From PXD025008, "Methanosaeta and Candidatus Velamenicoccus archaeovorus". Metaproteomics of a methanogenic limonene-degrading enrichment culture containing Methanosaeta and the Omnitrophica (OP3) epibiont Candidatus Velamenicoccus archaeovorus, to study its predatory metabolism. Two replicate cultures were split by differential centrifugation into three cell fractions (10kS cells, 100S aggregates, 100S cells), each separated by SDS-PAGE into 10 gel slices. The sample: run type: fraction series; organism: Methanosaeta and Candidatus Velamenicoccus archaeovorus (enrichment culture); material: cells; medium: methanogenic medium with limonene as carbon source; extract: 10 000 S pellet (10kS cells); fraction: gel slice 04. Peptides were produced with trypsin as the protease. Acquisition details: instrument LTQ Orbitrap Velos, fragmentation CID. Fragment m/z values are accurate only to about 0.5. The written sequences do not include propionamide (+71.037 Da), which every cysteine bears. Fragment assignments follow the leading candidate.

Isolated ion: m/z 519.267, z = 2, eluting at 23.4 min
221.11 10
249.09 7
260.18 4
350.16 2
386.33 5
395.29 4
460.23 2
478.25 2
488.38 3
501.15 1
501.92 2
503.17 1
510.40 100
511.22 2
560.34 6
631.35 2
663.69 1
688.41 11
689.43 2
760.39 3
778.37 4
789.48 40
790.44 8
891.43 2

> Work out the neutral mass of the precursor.
With 1.00728 as the proton mass, (m/z − 1.00728) × 2 = 1036.519 Da.

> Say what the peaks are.
221.11 = a2; 249.09 = b2; 260.18 = y2; 350.16 = b3; 386.33 = y8-18(2+); 395.29 = y8(2+); 460.23 = b5-18; 478.25 = b5; 510.40 = prec-18(2+); 560.34 = y5; 631.35 = y6; 688.41 = y7; 689.43 = y7 isotope; 760.39 = b8-18; 778.37 = b8; 789.48 = y8; 790.44 = y8 isotope; 891.43 = b9

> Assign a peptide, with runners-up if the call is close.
{"TFTGAGQDLK": "high"}

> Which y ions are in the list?
y2, y5, y6, y7 and y8.